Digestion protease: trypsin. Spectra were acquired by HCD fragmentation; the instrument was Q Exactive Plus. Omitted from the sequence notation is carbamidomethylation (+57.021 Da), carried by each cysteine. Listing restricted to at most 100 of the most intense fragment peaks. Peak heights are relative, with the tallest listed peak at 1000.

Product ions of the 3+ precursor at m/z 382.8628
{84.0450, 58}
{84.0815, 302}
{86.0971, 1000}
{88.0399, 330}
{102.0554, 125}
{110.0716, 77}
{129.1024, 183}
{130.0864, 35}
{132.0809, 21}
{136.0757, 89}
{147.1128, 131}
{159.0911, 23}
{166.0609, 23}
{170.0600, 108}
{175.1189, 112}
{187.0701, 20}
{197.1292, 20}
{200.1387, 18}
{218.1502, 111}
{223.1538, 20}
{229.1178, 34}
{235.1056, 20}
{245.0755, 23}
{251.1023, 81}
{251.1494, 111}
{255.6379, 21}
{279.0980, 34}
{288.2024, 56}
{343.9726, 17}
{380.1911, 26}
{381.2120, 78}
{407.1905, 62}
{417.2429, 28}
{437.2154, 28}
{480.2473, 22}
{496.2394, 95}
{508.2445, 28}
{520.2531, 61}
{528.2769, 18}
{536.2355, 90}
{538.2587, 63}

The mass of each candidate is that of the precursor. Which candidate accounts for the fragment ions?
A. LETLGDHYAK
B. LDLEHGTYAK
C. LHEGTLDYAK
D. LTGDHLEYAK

C fits best. Matched fragment ions of the b and y series: 3 for A, 4 for B, 8 for C and 3 for D.

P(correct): 99%
Peaks accounted for: y1 147.1128, y2 218.1502, y3 381.2120, y4 496.2394, b2 251.1494, b3 380.1911, b4 437.2154, b5 538.2587, y1-H2O 129.1024, y1-NH3 130.0864, y2-H2O 200.1387, y9-H2O^2 508.2445, b5-H2O 520.2531, a2 223.1538, int. EG 187.0701, int. LD 229.1178, int. YA 235.1056, int. DY-CO 251.1023, int. DY 279.0980, Imm-E-H2O 84.0450, Imm-K-NH3 84.0815, Imm-L/I 86.0971, Imm-D 88.0399, Imm-E 102.0554, Imm-H 110.0716, Imm-Y 136.0757